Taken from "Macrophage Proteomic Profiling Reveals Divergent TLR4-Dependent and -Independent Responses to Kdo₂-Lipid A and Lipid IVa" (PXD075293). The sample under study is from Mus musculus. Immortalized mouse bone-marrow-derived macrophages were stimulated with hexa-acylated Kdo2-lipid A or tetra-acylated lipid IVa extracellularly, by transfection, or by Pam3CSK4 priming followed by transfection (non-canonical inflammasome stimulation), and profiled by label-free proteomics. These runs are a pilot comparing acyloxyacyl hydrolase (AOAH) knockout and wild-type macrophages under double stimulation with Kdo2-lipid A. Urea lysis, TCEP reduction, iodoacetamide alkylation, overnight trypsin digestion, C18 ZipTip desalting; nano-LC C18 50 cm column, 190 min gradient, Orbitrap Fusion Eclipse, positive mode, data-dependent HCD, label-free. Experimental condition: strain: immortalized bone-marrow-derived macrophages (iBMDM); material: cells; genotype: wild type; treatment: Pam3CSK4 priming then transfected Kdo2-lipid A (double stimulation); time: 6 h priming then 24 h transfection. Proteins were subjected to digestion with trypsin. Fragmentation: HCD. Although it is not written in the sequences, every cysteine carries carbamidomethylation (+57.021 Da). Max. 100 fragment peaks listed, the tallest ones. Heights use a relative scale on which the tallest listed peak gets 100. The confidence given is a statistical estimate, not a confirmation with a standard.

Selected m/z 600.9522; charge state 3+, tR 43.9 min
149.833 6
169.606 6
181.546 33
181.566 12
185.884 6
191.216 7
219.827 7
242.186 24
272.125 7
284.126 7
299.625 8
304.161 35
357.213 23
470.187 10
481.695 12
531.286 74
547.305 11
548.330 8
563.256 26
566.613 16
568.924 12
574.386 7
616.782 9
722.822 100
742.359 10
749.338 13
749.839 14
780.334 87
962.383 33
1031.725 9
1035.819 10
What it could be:
1. IKDPDAAKPEDW[+15.9949]DER (unlikely, 25%)
2. IKDPDAAKP[+15.9949]EDWDER (unlikely, 15%)
Annotated peaks, assuming the first: b2 at 242.19; PDA internal at 284.13; y2 at 304.16; b3 at 357.21; y7(2+) at 481.70; y14(3+) at 563.26; y10(2+) at 616.78; y12(2+) at 722.82; y13(2+) at 780.33; y7 at 962.38